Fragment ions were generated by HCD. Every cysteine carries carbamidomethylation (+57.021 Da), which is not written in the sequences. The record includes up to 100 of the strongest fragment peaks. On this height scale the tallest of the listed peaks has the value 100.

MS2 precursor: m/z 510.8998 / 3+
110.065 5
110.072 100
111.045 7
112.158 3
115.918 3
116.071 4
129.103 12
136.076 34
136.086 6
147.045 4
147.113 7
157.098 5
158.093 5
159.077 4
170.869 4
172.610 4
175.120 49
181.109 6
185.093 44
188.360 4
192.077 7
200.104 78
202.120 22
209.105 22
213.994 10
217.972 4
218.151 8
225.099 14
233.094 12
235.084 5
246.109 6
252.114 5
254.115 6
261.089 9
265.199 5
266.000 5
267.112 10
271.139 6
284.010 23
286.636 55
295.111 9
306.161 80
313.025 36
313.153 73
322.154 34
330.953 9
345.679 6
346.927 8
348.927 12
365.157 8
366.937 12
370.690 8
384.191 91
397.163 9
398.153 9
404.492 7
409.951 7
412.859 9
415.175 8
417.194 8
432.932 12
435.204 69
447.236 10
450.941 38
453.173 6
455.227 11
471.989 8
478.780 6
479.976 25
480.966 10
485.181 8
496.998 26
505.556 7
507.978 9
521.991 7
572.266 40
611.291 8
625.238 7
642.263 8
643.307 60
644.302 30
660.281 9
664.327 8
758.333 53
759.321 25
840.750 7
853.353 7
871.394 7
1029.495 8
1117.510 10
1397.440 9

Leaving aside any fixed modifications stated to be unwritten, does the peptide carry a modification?
Negative.

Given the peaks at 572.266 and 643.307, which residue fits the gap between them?
Difference 71.041, in line with alanine (A) (residue mass 71.037).

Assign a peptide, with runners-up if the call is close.
YNHSGTIDAHEMR
Reliability: firm, 99%

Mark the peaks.
175.120 y1 | 306.161 y2 | 435.204 y3 | 572.266 y4 | 286.636 y4++ | 643.307 y5 | 322.154 y5++ | 758.333 y6 | 1029.495 y9 | 415.175 b3 | 660.281 b6 | 158.093 y1-NH3 | 417.194 y3-H2O | 313.153 y5-H2O++ | 261.089 b2-NH3 | 397.163 b3-H2O | 398.153 b3-NH3 | 485.181 b4-NH3 | 642.263 b6-H2O | 159.077 int(GT) | 181.109 int(AH-CO) | 209.105 int(AH) | 225.099 int(HS) | 246.109 int(SGT) | 267.112 int(HE) | 453.173 int(DAHE) | 110.072 imm. H | 136.076 imm. Y

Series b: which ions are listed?
b3 and b6.

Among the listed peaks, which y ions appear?
y1, y2, y3, y4, y5, y6 and y9.